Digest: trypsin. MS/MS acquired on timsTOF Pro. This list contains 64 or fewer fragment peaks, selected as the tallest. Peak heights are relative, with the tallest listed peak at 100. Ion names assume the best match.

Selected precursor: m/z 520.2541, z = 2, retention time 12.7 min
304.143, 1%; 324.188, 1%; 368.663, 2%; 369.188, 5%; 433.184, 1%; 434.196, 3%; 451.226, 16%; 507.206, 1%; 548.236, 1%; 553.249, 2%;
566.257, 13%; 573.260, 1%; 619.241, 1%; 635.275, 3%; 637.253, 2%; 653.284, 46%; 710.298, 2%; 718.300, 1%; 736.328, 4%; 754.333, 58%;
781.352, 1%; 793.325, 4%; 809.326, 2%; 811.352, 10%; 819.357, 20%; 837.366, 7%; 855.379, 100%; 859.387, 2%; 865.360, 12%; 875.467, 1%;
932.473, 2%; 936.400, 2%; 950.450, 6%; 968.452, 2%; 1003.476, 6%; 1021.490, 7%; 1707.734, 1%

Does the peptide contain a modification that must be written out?
No, nothing to report.

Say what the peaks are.
y6-H2O²⁺ = 368.663 | y3-NH3 = 434.196 | y3 = 451.226 | y4-H2O = 548.236 | y4 = 566.257 | y5-H2O = 635.275 | y5 = 653.284 | y6-H2O = 736.328 | y6 = 754.333 | y7-H2O = 837.366 | y7 = 855.379 | y8-H2O = 950.450 | y8 = 968.452

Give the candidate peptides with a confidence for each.
ALTTSDFER
P(correct): 99%

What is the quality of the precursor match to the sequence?
The calculated m/z equals 520.2564; accordingly, the error equals -4.4 ppm.